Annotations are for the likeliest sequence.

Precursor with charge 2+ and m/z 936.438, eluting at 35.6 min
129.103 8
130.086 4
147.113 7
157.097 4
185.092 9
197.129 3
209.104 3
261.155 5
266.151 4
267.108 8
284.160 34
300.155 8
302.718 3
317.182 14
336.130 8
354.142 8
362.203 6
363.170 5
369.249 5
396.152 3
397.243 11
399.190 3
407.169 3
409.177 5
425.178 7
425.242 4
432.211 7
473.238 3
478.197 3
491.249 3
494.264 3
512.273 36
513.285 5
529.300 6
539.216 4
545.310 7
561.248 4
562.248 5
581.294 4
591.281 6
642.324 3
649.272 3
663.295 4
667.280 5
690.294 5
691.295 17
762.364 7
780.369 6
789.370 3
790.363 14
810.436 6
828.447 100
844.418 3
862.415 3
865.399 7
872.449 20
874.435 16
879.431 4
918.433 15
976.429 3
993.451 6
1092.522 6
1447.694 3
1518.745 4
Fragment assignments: 147.113 is y_1 +K | 261.155 is y_2 +N | 362.203 is y_3 +T | 491.249 is y_4 +E | 865.399 is y_8 | 993.451 is y_9 +Q | 1092.522 is y_10 +V | 1447.694 is y_13 +NQL | 1518.745 is y_14 +A | 354.142 is b_3 +ESH | 425.178 is b_4 +A | 539.216 is b_5 +N | 667.280 is b_6 +Q | 780.369 is b_7 +L | 879.431 is b_8 +V | 591.281 is b_11(2+) +QSS | 129.103 is y_1-H2O | 130.086 is y_1-NH3 | 473.238 is y_4-H2O | 976.429 is y_9-NH3 | 336.130 is b_3-H2O | 407.169 is b_4-H2O | 649.272 is b_6-H2O | 762.364 is b_7-H2O | 862.415 is b_8-NH3
Proposed peptides: {"ESHANQLVQSSAEETNK": "high, 99%"}
Chemical formula: C75H122N24O32 | Calculated mass: 1870.8657 Da | Intensity explained: 24% | Cleavages seen: 12 of 16 | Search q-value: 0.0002 | Protein's organism: Caenorhabditis elegans | Precursor neutral mass: 1870.861 Da | Order not fixed by the main ion series: E1-H3, A12-E13

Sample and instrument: Species in the dataset: Caenorhabditis elegans and Homo sapiens. Enzyme: trypsin. Fragment spectra were generated by HCD and measured on Q Exactive HF.